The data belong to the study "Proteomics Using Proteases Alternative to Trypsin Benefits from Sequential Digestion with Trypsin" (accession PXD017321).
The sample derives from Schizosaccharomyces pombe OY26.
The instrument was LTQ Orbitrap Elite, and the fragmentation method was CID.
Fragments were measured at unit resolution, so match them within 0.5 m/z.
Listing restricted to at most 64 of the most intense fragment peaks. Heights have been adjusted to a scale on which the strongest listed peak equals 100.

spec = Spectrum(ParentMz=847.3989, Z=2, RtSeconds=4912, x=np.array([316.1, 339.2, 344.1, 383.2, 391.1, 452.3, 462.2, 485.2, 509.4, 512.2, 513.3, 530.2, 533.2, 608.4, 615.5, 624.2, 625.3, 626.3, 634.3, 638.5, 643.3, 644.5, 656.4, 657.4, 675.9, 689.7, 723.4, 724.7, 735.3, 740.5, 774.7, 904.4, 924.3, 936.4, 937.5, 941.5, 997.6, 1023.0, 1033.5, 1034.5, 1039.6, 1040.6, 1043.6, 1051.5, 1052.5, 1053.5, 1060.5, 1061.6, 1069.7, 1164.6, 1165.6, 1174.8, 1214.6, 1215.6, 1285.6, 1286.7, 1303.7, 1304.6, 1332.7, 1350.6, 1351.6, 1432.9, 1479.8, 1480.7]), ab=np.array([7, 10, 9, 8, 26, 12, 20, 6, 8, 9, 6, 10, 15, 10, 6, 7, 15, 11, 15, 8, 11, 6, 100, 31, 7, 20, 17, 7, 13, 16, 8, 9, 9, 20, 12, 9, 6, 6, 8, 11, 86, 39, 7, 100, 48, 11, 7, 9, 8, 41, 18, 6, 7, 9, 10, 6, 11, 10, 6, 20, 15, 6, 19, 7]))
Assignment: TIEWLDSNTTAAKDE (0.99)
PTMs: none
Chemical formula: C72H112N18O29
Precursor mass error: -0.6 ppm
Intensity explained: 55%
Bonds covered: 10 of 14
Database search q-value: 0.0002
Species: Schizosaccharomyces pombe
Measured neutral mass: 1692.783 Da
Matched peaks: a3 316.1 | b3 344.1 | y3 391.1 | y4 462.2 | b4-H2O 512.2 | b4 530.2 | y5 533.2 | a5 615.5 | b5-H2O 625.3 | y6 634.3 | b5 643.3 | b5 isotope 644.5 | y12++ 675.9 | y7 735.3 | y13++ 740.5 | y9 936.4 | y9 isotope 937.5 | b8-H2O 941.5 | y10-H2O 1033.5 | y10-NH3 1034.5 | y10 1051.5 | y10 isotope 1052.5 | b9 1060.5 | y11 1164.6 | y11 isotope 1165.6 | b11-H2O 1214.6 | b11-NH3 1215.6 | b12-H2O 1285.6 | b12 1303.7 | b12 isotope 1304.6 | y12-H2O 1332.7 | y12 1350.6 | y12 isotope 1351.6 | y13 1479.8 | y13 isotope 1480.7